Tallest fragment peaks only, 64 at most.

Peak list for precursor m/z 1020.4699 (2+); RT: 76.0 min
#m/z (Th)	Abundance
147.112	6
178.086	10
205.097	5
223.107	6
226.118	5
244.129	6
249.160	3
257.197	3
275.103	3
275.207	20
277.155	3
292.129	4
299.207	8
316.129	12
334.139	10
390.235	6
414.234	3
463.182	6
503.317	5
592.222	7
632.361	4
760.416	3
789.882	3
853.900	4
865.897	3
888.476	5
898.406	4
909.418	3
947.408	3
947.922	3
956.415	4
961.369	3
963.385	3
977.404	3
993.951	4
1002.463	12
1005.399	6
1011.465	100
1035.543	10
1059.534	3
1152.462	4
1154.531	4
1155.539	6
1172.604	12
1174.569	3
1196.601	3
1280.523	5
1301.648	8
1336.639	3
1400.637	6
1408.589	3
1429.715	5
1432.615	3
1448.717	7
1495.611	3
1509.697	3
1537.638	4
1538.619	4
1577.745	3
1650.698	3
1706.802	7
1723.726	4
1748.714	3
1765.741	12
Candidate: [+42.0106]-YQEEFEHFQQELDKK - 0.75
Precursor neutral mass: 2038.925 Da
Marked peaks: 147.112 = y1; 178.086 = a1; 244.129 = internal-DK; 257.197 = y2-H2O; 275.207 = y2; 316.129 = b2-H2O; 334.139 = b2; 390.235 = y3; 463.182 = b3; 503.317 = y4; 592.222 = b4; 632.361 = y5; 760.416 = y6; 853.900 = y13++; 888.476 = y7; 909.418 = y14-NH3++; 947.408 = b14++; 977.404 = a7; 1005.399 = b7; 1011.465 = parent-H2O++; 1035.543 = y8; 1152.462 = b8; 1172.604 = y9; 1280.523 = b9; 1301.648 = y10; 1408.589 = b10; 1448.717 = y11; 1537.638 = b11; 1577.745 = y12; 1650.698 = b12; 1706.802 = y13; 1748.714 = b13-NH3; 1765.741 = b13

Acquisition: The sample is from Mus musculus. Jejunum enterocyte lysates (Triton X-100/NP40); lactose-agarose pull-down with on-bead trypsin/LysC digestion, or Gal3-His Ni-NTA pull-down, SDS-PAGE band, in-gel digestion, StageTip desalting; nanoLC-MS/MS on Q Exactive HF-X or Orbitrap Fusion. Sample details: strain: C57BL/6; material: jejunum enterocytes. Enzyme: trypsin. Fragmentation by HCD.